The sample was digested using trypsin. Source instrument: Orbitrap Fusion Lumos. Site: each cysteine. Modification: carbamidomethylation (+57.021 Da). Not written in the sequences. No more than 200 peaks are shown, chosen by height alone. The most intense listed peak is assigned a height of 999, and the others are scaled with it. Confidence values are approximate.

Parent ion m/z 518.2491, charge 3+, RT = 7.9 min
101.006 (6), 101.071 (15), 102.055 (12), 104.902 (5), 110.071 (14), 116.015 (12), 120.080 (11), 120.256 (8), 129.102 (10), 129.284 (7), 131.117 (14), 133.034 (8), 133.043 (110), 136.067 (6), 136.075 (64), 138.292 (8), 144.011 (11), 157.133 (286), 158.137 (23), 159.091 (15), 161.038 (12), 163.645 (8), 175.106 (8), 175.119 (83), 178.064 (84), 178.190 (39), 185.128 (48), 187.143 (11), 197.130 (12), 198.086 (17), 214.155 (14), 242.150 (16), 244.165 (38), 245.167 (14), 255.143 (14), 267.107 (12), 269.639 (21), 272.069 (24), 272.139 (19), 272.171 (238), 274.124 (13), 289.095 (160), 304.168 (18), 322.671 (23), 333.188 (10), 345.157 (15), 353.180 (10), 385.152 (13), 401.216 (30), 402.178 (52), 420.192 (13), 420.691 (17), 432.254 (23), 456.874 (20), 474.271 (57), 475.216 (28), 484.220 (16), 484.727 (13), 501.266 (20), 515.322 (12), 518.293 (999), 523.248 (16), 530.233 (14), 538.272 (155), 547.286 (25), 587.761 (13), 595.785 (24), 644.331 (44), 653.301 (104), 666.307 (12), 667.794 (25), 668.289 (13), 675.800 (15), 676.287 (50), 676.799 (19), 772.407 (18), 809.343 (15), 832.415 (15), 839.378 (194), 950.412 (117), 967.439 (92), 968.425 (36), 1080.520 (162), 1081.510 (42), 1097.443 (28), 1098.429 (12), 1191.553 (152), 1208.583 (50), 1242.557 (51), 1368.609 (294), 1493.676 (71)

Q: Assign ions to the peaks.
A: 1368.609 (y10+), 157.133 (a2+), 272.171 (y2+), 839.378 (y6+), 1080.520 (y8+), 289.095 (internal CQ), 538.272 (y4+), 1191.553 (y9-NH3+), 950.412 (y7-NH3+), 133.043 (immonium C(cam)), 653.301 (y5+), 967.439 (y7+), 175.119 (y1+), 402.178 (internal LCQ), 1208.583 (y9+), 185.128 (b2+), 401.216 (y3+), 475.216 (y7-H2O++), 595.785 (y9-H2O++), 158.137 (a2+ iso1), 269.639 (y4++), 456.874 (y10+++), 484.220 (y7++), 242.150 (internal QL), 101.071 (immonium Q), 159.091 (immonium W), 345.157 (b3+), 675.800 (y10-H2O++), 255.143 (y2-NH3+), 214.155 (internal QL-CO), 110.071 (immonium H), 420.192 (y6++), 102.055 (immonium E), 267.107 (internal HE)

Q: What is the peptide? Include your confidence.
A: ALCQLQWDHEPR
Reliability: very strong, 99%